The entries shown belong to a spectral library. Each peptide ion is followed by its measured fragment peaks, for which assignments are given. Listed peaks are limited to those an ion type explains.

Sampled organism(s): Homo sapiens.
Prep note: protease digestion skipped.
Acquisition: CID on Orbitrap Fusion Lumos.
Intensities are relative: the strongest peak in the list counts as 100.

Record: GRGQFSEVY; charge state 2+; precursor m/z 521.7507
<peaks>
182.08	30 (y1)
281.15	11 (y2)
316.15	1 (int SEV)
422.21	19 (b8-18^2)
431.21	85 (b8^2)
497.23	2 (y4)
546.28	6 (b5)
633.31	5 (b6)
644.29	2 (y5)
762.35	30 (b7)
829.38	1 (y7)
861.42	100 (b8)
</peaks>
Match confidence: 0.99

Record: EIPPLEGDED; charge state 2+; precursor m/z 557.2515
<peaks>
302.10	4 (int EGD)
417.13	17 (y4-18)
435.14	82 (y4)
437.24	9 (b4)
548.24	6 (p-18^2)
564.18	41 (y5)
679.37	100 (b6)
871.37	7 (y8)
980.46	22 (b9)
</peaks>
Match confidence: 0.99

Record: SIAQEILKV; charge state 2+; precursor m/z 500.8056
<peaks>
173.13	15 (a2)
201.12	9 (b2)
246.18	13 (y2)
355.27	3 (int ILK)
359.27	4 (y3)
442.27	100 (b8^2)
529.26	3 (b5)
614.35	43 (a6)
624.33	4 (b6-18)
642.35	5 (b6)
727.43	3 (a7)
729.45	4 (y6)
737.42	22 (b7-18)
755.43	58 (b7)
800.49	32 (y7)
883.53	41 (b8)
</peaks>
Match confidence: 0.99